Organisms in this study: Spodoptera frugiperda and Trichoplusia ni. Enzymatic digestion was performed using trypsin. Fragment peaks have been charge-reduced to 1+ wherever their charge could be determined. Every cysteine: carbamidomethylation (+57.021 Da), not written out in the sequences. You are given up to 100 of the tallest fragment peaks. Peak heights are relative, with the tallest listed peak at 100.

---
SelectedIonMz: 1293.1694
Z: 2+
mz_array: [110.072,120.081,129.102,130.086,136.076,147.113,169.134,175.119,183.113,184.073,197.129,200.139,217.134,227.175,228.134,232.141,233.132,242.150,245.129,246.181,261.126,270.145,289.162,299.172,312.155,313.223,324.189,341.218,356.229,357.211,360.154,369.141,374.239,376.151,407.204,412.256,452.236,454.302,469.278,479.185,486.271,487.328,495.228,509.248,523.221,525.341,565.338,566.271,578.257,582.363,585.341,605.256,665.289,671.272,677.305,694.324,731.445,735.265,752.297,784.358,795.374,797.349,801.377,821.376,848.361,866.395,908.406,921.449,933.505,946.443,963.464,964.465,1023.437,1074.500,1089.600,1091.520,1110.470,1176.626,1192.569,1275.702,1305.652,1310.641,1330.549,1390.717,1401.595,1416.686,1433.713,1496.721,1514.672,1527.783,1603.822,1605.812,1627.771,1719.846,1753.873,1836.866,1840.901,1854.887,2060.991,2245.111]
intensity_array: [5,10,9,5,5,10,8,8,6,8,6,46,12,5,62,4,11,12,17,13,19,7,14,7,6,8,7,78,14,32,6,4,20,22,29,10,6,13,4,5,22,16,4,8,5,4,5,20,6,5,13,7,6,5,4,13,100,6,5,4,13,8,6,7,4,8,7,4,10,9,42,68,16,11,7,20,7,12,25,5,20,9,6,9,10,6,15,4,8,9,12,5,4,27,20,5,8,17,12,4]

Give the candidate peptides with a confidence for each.
NLILAGYSPEHDVSGVSDPFLQVK [99%]

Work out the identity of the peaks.
110.072 H immonium
120.081 F immonium
129.102 y1-H2O
130.086 y1-NH3
136.076 Y immonium
147.113 y1
200.139 a2
217.134 internal PF-CO
227.175 internal LI
228.134 b2
242.150 internal LQ
245.129 internal PF
246.181 y2
313.223 a3
324.189 b3-NH3
341.218 b3
356.229 y3-H2O
357.211 y3-NH3
360.154 internal DPF
374.239 y3
454.302 b4
479.185 internal PEHD
486.271 internal PFLQ
487.328 y4
525.341 b5
565.338 b6-NH3
578.257 internal PEHDV
582.363 b6
585.341 internal PFLQV
665.289 internal PEHDVS
731.445 y6
933.505 y8
1089.600 y10
1176.626 y11
1275.702 y12
1310.641 b12
1390.717 y13
1527.783 y14
1753.873 y16
1836.866 b18-H2O
1840.901 y17
1854.887 b18
2060.991 y19
2245.111 y21

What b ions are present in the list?
b2, b3, b4, b5, b6, b12 and b18.

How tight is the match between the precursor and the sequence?
Taking 1293.1659 as the calculated m/z, the error equals +2.7 ppm.

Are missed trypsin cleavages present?
It has none.

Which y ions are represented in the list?
y1, y2, y3, y4, y6, y8, y10, y11, y12, y13, y14, y16, y17, y19 and y21.